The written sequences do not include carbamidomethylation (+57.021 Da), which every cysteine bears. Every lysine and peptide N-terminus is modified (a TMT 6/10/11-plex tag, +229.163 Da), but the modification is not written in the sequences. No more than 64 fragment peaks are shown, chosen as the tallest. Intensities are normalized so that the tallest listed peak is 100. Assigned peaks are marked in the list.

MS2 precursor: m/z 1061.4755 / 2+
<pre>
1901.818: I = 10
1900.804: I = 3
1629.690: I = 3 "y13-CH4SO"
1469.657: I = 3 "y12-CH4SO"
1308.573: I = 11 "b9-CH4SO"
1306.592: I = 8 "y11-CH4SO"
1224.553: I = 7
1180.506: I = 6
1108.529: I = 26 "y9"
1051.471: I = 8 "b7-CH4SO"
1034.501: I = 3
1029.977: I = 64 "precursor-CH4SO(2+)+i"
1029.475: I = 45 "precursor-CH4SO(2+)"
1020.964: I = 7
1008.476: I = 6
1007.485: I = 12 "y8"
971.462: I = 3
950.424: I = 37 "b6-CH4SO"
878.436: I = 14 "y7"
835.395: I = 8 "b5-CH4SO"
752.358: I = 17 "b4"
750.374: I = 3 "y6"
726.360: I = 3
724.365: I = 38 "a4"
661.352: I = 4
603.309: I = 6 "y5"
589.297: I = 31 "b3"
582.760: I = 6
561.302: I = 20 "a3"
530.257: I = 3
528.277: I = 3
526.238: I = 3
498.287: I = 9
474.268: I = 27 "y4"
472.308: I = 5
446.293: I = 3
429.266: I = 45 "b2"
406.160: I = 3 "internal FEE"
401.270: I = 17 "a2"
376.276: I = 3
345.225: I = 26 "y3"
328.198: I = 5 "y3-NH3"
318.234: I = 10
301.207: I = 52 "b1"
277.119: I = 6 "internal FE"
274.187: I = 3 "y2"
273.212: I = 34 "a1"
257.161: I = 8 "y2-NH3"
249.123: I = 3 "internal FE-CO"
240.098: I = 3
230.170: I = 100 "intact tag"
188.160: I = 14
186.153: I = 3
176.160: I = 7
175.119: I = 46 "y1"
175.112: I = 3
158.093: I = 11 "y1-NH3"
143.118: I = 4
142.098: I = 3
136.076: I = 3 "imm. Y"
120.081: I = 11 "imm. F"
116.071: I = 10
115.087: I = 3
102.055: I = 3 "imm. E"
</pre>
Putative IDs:
#1 AQCYM(ox)DTEQFEEAVR - high, 99%
Modifications: oxidation on M5; Formula: C86[13C]4H137N22[15N]O32S2; Calculated mass: 2120.9346 Da; Error: +0.9 ppm; Share of listed intensity explained: 84%; Backbone bonds with an ion: 13 of 14; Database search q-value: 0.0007; Source protein: DnaJ homolog subfamily C member 7 (Dnajc7, Q9QYI3); Protein positions: 335-349; Species: Mus musculus; Precursor neutral mass: 2120.936 Da

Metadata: The sample originates from Mus musculus. The sample: strain: C57BL/6 background; material: tibialis anterior muscle; health: mixed: healthy and Duchenne muscular dystrophy models; time: 16 weeks of age; multiplexed genotypes: wild type, mdx, mdx52 (3 mice each); fraction: IEF fraction 19. The enzyme used for digestion was trypsin. The instrument in this experiment was Q Exactive; ions were fragmented by HCD.